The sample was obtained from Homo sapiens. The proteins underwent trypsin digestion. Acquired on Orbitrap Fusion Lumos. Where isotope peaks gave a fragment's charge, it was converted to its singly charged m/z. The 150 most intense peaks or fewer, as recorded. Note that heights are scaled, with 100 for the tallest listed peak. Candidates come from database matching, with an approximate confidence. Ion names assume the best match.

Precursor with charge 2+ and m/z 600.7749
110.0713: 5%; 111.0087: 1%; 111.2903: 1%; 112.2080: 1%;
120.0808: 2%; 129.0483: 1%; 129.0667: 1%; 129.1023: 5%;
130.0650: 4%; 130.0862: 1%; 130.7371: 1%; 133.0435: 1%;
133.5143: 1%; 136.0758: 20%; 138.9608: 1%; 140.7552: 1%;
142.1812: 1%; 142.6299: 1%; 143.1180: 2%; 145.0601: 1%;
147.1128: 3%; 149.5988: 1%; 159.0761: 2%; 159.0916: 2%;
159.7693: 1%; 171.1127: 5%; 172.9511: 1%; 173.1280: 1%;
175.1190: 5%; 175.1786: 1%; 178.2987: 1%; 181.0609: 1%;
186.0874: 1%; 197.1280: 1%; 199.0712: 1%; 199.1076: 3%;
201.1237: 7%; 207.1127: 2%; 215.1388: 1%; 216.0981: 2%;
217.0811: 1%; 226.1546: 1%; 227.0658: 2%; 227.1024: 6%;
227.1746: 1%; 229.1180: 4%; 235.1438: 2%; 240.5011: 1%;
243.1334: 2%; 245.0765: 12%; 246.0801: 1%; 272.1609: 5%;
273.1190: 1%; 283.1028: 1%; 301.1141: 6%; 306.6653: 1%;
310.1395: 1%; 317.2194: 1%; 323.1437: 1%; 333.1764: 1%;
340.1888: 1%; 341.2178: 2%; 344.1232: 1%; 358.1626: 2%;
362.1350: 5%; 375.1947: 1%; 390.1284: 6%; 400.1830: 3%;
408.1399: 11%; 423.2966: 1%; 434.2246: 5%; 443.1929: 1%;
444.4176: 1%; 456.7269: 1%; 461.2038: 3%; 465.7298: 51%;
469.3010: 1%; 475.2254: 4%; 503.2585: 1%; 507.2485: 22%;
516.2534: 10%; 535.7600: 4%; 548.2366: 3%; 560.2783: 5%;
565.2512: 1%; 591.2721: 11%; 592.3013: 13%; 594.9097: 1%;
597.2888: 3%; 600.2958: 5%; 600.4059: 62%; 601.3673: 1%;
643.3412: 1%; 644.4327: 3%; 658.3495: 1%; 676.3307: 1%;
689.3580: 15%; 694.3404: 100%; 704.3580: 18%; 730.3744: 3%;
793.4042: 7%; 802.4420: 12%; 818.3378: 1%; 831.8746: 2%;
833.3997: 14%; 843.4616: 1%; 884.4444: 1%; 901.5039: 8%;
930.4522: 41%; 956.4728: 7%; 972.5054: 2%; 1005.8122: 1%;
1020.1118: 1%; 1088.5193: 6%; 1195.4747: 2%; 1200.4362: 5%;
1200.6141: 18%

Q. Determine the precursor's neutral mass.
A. Neutral mass: 1199.535 Da; formula: (m/z − 1.00728) × 2.

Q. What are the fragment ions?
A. y(1) at 147.1128 | y(3) at 333.1764 | y(4) at 434.2246 | y(5) at 597.2888 | y(6) at 694.3404 | y(7) at 793.4042 | y(8) at 956.4728 | b(2) at 245.0765 | b(3) at 408.1399 | y(1)-H2O at 129.1023 | y(1)-NH3 at 130.0862 | y(6)-H2O at 676.3307 | b(2)-H2O at 227.0658 | b(3)-H2O at 390.1284 | a(2) at 217.0811 | PYTGE internal at 548.2366 | immonium Y at 136.0758 | b(2) iso1 at 246.0801

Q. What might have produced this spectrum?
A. EDYVPYTGEK 99%

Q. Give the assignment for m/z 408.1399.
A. The peak at m/z 408.1399 is the ion b(3), which here means the first 3 residues (EDY), charge 1+.